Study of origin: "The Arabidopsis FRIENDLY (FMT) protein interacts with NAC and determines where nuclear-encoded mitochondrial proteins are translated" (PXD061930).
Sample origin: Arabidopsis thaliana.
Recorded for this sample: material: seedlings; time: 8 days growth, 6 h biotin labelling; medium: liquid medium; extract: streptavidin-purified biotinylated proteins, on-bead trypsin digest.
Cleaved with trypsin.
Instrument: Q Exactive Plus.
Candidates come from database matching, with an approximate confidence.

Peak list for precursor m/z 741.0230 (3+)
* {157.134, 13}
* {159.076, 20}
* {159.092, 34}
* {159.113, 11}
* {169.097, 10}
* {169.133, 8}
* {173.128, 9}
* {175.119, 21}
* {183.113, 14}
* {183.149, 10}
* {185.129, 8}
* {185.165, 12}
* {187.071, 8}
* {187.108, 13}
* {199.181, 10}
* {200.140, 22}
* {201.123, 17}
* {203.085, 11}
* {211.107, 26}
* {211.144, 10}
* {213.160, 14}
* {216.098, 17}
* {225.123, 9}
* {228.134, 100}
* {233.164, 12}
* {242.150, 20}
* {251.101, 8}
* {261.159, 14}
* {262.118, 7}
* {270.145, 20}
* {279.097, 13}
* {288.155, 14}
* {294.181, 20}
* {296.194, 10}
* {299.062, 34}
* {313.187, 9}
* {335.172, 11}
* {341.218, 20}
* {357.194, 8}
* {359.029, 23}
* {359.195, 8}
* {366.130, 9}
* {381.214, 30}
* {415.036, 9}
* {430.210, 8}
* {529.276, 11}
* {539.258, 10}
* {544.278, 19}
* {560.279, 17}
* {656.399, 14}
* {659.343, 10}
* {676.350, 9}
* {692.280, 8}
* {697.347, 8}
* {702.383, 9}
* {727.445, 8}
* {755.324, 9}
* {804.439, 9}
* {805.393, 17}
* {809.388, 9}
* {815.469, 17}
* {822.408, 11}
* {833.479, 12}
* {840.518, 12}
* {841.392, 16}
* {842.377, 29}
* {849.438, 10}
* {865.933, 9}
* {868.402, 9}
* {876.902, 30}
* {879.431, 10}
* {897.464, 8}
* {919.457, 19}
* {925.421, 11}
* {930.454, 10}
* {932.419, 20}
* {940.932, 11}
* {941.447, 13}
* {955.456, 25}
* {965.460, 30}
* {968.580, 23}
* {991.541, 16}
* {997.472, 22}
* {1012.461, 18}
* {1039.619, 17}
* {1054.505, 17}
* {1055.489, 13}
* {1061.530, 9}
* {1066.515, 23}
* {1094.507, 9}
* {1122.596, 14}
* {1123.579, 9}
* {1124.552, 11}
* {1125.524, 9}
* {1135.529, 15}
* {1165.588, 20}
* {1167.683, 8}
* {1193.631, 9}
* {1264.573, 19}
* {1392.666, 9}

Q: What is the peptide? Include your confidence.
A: LNLQADSSKESEDFLYSFK
Estimated probability: 90%

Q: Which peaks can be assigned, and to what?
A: 200.14 is a2, 211.11 is b2-NH3, 228.13 is b2, 294.18 is y2, 313.19 is int(LQA), 341.22 is b3, 381.21 is y3, 544.28 is y4, 841.39 is y14^2+, 876.90 is y15^2+, 919.46 is y7, 932.42 is y16-NH3^2+, 940.93 is y16^2+, 997.47 is y17^2+, 1054.51 is y18^2+, 1135.53 is y9, 1264.57 is y10, 1392.67 is y11

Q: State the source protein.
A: RBR-type E3 ubiquitin transferase (C24_LOCUS3191, A0A5S9WKT1), residues 234 to 252 (not unique: other genes encoding it, 3).

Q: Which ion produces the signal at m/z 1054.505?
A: Peak at m/z 1054.505, assigned y18^2+: the last 18 residues (NLQADSSKESEDFLYSFK), charge 2+.

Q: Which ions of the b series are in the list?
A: b2 and b3.